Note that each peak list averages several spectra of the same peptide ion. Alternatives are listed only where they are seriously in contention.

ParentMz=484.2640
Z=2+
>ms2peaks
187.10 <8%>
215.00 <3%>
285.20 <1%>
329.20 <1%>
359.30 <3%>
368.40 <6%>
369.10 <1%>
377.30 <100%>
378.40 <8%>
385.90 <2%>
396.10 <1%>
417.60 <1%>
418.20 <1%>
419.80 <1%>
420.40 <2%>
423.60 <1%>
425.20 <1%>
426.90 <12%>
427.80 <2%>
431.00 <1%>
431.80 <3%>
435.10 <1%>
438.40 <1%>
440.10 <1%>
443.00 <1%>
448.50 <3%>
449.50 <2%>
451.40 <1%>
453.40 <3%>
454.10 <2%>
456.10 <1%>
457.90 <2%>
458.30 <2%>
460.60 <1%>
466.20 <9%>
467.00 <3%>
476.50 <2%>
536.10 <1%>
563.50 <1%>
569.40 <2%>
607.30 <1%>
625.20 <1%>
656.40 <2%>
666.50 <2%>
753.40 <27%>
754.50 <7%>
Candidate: DVPSHALTK 0.99
Formula: C42H70N12O14; Calculated monoisotopic mass: 966.5134 Da; Explained intensity: 67%; Cleavages seen: 4 of 8; Protein: Putative proline--tRNA ligase C19C7.06 (prs1, O60155); Protein positions: 41-49; Order not shown by the fragments: H5-K9
Interpreted peaks: 187.10 (a(2)), 215.00 (b(2)), 377.30 (y(7)++), 426.90 (y(8)++), 569.40 (y(5)), 656.40 (y(6)), 753.40 (y(7)), 754.50 (y(7) M+1)

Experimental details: Species: Schizosaccharomyces pombe. Ions fragmented via CID. Fragments were measured at unit resolution, so match them within 0.5 m/z.